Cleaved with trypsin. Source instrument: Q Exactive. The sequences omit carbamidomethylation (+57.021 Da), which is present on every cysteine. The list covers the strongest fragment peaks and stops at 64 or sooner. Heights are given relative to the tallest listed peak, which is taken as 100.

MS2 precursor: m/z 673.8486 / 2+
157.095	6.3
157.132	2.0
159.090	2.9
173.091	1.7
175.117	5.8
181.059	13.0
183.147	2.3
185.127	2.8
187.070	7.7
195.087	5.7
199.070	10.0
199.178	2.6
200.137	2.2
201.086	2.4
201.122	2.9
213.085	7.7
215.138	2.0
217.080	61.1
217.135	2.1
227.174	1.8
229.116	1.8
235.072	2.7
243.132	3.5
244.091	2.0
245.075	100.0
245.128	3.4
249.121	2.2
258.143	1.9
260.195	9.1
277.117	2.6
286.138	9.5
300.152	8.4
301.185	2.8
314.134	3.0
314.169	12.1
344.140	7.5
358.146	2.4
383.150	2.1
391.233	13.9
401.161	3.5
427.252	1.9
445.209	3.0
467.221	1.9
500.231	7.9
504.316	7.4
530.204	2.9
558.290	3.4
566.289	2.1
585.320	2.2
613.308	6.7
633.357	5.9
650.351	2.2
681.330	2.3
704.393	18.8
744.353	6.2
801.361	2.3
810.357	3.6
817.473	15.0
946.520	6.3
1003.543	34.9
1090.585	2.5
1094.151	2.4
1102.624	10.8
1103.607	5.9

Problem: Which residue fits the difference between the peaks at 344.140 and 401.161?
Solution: Difference 57.021, in line with glycine (G) (residue mass 57.021).

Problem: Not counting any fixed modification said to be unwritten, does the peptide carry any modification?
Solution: Modifications to report: none.

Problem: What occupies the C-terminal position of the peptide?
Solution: K = lysine.

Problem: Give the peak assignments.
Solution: y2 260.195; y3 391.233; y4 504.316; y5 633.357; y6 704.393; y7 817.473; y8 946.520; y9 1003.543; b2 245.075; b3 344.140; b4 401.161; b5 530.204; b4-18 383.150; a2 217.080; int VG 157.095; int IA-28 157.132; int AE-28 173.091; int IA 185.127; int GE 187.070; int AE 201.086; int EV-28 201.122; int EI-28 215.138; int IM-28 217.135; int EV 229.116; int EI 243.132; int IM 245.128; int EVG 286.138; int GEI 300.152; int EIA 314.169; int IAEI 427.252; int AEIM 445.209

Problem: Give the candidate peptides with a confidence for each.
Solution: DEVGEIAEIMLK
Estimated confidence: 0.99

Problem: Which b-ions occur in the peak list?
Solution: b2, b3, b4 and b5.

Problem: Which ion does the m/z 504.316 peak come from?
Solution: Peak m/z 504.316 -> y4: the last 4 residues (IMLK), charge 1+.